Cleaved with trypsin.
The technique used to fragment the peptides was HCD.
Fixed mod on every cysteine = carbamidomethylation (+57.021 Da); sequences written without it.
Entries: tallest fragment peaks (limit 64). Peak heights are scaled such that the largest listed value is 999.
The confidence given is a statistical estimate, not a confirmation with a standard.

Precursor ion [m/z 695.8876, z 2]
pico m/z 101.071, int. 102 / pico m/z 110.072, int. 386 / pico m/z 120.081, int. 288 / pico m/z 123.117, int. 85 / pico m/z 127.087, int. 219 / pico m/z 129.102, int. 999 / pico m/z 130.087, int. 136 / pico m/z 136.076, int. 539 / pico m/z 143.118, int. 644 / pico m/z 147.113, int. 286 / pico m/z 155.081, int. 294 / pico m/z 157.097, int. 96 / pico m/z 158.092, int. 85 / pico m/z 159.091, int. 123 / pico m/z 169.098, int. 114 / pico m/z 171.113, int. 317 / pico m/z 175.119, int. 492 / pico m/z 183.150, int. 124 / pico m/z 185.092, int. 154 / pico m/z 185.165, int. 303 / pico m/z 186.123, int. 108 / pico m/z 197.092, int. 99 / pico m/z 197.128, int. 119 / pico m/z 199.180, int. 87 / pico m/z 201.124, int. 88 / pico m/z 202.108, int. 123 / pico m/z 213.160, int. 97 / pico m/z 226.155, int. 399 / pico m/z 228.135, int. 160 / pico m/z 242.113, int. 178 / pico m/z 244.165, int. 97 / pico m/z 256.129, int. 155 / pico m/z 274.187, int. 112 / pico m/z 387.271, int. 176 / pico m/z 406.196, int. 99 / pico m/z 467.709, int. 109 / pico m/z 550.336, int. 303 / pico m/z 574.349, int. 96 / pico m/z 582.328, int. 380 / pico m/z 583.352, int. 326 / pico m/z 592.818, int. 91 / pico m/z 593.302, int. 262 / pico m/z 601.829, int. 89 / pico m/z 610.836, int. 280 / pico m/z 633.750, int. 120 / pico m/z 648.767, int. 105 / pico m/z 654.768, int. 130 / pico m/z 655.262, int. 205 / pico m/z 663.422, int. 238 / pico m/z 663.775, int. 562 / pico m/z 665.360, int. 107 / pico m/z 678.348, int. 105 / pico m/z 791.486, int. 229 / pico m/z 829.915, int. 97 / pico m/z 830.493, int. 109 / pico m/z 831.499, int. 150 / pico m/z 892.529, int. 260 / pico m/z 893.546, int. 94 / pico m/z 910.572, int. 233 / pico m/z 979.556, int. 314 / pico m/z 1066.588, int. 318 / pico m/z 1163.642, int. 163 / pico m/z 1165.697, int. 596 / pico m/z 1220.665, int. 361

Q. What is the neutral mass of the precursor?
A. It is 1389.761 Da, since (m/z − 1.00728) × 2 gives that value.

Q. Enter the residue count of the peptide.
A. 13 residues long.

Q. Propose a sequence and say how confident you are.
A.
* AVGPSSTQLYLVR (0.99)

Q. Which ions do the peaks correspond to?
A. immonium Q = 101.071 | immonium Y = 136.076 | a2 = 143.118 | y1-NH3 = 158.092 | b2 = 171.113 | y1 = 175.119 | b3 = 228.135 | internal GPS = 242.113 | y2 = 274.187 | y3 = 387.271 | y4 = 550.336 | y10(2+) = 582.328 | y11-H2O(2+) = 601.829 | y11(2+) = 610.836 | y5 = 663.422 | y6 = 791.486 | y7 = 892.529 | y8 = 979.556 | y9 = 1066.588 | y10 = 1163.642 | y11 = 1220.665

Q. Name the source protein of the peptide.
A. Cytoplasmic FMR1-interacting protein (Cyfip1, A0A0R4J119), residues 551 to 563.

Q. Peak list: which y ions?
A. y1, y2, y3, y4, y5, y6, y7, y8, y9, y10 and y11.

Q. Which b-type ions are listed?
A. b2 and b3.

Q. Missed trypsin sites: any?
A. No site was missed.